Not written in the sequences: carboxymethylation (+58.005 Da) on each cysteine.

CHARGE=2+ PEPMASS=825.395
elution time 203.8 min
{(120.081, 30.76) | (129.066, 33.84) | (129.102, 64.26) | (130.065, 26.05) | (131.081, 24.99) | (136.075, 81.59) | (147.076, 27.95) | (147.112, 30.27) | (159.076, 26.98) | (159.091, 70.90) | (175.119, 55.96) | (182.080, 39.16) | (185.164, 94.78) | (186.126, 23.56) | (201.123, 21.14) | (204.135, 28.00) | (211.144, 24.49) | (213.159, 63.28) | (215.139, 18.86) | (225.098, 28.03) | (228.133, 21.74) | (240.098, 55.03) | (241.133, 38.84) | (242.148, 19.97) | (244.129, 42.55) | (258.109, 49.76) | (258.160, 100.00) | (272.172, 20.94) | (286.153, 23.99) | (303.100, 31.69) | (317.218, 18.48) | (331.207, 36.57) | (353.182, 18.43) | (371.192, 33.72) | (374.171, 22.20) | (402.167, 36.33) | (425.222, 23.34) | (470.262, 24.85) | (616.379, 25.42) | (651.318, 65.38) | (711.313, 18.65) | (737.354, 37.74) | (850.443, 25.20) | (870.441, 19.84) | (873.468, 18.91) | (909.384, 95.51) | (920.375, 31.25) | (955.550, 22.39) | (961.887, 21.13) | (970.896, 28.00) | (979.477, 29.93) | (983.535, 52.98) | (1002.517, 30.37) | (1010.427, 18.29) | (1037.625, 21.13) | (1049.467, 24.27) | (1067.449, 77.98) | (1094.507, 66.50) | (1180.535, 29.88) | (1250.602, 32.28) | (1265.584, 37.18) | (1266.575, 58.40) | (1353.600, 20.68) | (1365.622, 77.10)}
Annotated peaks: 120.081 -> immonium F; 129.102 -> y1-H2O; 147.112 -> y1; 185.164 -> a2; 213.159 -> b2; 353.182 -> internal IEQ-H2O; 371.192 -> internal IEQ; 374.171 -> internal PEF; 425.222 -> y3; 470.262 -> b4; 651.318 -> y5; 909.384 -> y7; 1010.427 -> y8; 1067.449 -> y9; 1180.535 -> y10
Proposed peptide: VIEQLGTPCPEFMK
Posterior probability: 0.90
Other contenders: none
Mods: only the fixed ones
Monoisotopic mass: 1648.7841 Da
Intensity explained: 29%
Observed mass: 1648.775 Da

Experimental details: The study's record names Callithrix jacchus and Mus musculus. Experimental condition: health: normal; time: adult; extract: postsynaptic density fraction. Cleavage enzyme: trypsin. Peptides were fragmented with HCD and the spectra were recorded on Q Exactive HF-X.